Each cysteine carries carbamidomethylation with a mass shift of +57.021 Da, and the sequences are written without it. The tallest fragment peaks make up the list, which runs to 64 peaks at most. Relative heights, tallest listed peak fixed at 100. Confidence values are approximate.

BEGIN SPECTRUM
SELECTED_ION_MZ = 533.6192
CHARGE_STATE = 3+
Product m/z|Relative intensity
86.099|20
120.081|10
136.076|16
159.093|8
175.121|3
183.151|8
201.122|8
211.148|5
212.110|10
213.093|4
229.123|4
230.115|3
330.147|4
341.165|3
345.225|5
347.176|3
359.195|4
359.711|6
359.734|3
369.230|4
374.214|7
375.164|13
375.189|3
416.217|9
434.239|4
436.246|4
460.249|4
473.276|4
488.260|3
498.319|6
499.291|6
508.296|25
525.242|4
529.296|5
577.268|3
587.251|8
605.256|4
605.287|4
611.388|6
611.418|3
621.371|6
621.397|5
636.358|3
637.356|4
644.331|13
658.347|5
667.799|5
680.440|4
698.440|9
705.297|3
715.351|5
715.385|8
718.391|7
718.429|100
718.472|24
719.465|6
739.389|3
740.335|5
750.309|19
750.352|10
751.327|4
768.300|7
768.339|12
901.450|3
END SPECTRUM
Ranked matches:
* ETYPNYLPLYVAR (confidence 99%)
PTMs: none | Chemical formula: C76H111N17O21 | Calculated mass: 1597.8140 Da | Precursor error: +13.6 ppm | Source protein: Tripeptidyl-peptidase 2 (TPP2, P29144) | Residues: 1047-1059 | Taxon: Homo sapiens
Annotated peaks:
| m/z | ion |
|---|---|
| 718.429 | y6 |
| 508.296 | y4 |
| 86.099 | immonium L/I |
| 750.309 | b6-H2O |
| 136.076 | immonium Y |
| 375.164 | int YPN |
| 587.251 | b5-H2O |
| 359.711 | y6++ |
| 621.371 | y5 |
| 345.225 | y3 |
| 605.256 | b5 |
| 473.276 | int PLYV |
| 175.121 | y1 |

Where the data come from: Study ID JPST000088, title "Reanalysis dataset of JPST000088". The sample material stems from Homo sapiens. Protease for the digest: trypsin. Acquisition was done on TripleTOF 5600.